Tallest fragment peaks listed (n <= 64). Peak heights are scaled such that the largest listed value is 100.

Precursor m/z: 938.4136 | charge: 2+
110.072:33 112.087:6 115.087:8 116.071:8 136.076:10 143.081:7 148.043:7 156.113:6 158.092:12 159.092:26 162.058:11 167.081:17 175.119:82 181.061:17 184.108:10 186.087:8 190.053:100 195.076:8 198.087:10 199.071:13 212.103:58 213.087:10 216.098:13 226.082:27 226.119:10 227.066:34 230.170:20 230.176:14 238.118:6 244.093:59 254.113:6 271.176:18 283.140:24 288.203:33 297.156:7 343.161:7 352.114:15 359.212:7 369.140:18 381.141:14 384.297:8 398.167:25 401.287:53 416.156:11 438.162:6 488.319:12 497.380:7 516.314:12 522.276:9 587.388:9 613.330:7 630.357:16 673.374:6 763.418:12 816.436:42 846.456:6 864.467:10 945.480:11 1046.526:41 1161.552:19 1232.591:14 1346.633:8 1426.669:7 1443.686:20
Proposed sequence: (+42.01)-M(+15.99)QDPNADTEWNDILR [firm, 99%]
Elemental formula: C78H118N22O30S; Monoisotopic mass: 1874.8105 Da; Matched intensity: 67%; Bonds covered: 13 of 14
Peak labels:
110.072 33 ?
112.087 6 R-NH3 immonium
115.087 8 ?
116.071 8 ?
136.076 10 ?
143.081 7 ?
148.043 7 ?
156.113 6 ?
158.092 12 y1-NH3
159.092 26 W immonium
162.058 11 a1
167.081 17 ?
175.119 82 y1
181.061 17 ?
184.108 10 internal PN-CO
186.087 8 internal NA
190.053 100 b1
195.076 8 ?
198.087 10 ?
199.071 13 ?
212.103 58 internal PN
213.087 10 internal DP
216.098 13 internal QD-CO
226.082 27 ?
226.119 10 ?
227.066 34 ?
230.170 20 ?
230.176 14 ?
238.118 6 ?
244.093 59 internal QD
254.113 6 b2-CH4SO
271.176 18 y2-NH3
283.140 24 internal PNA
288.203 33 y2
297.156 7 ?
343.161 7 internal NDI
352.114 15 ?
359.212 7 ?
369.140 18 b3-CH4SO
381.141 14 ?
384.297 8 ?
398.167 25 internal DPNA
401.287 53 y3
416.156 11 internal WND
438.162 6 ?
488.319 12 ?
497.380 7 ?
516.314 12 y4
522.276 9 ?
587.388 9 ?
613.330 7 y5-NH3
630.357 16 y5
673.374 6 ?
763.418 12 ?
816.436 42 y6
846.456 6 ?
864.467 10 ?
945.480 11 y7
1046.526 41 y8
1161.552 19 y9
1232.591 14 y10
1346.633 8 y11
1426.669 7 y12-NH3
1443.686 20 y12

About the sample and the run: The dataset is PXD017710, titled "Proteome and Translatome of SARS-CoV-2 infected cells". Biological source: Homo sapiens. Recorded for this sample: run type: fraction series; material: cells; fraction: 1. Digestion of the proteins employed trypsin. Spectra were acquired by HCD fragmentation; the instrument was Q Exactive HF.